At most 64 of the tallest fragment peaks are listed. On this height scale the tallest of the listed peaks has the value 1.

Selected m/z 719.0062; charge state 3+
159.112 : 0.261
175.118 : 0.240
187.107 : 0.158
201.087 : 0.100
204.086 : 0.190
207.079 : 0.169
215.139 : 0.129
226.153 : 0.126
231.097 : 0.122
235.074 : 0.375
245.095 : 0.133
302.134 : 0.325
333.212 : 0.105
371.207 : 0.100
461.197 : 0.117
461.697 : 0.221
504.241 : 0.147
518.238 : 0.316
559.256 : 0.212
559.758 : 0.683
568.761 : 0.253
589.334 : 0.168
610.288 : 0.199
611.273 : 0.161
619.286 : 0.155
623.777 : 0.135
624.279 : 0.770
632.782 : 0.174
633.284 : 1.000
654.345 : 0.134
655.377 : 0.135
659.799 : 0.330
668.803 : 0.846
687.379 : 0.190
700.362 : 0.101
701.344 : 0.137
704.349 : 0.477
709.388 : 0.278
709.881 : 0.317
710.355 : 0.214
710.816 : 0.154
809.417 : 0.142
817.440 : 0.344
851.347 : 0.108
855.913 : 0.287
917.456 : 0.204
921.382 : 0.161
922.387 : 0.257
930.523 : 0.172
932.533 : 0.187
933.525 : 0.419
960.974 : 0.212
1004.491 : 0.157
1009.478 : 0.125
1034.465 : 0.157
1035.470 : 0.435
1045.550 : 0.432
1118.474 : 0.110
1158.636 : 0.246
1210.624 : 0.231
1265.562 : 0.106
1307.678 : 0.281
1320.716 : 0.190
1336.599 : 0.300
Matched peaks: 207.079 a(2), 235.074 b(2), 333.212 y(3), 589.334 y(6), 687.379 y(13)^2+, 704.349 y(7), 809.417 y(15)^2+, 817.440 y(8), 917.456 y(17)^2+, 930.523 y(9), 960.974 y(18)^2+, 1004.491 y(19)^2+, 1045.550 y(10), 1158.636 y(11)
Proposed sequence: M(ox)SSSEEDSKIDLLDNAASVK, probability 99%
PTMs: oxidation on M1 | Molecular formula: C87H147N23O38S | Theoretical neutral mass: 2153.9998 Da | Backbone bonds with an ion: 12 of 19 | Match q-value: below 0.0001 | Order taken from the database: S4-E5, E6-D7, S8-K9, N15-A17, S18-K20

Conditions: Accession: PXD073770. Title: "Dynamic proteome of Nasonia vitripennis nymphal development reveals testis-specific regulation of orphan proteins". The biological material was derived from Nasonia vitripennis. Proteins were cut into peptides with trypsin. Spectra from Q Exactive HF.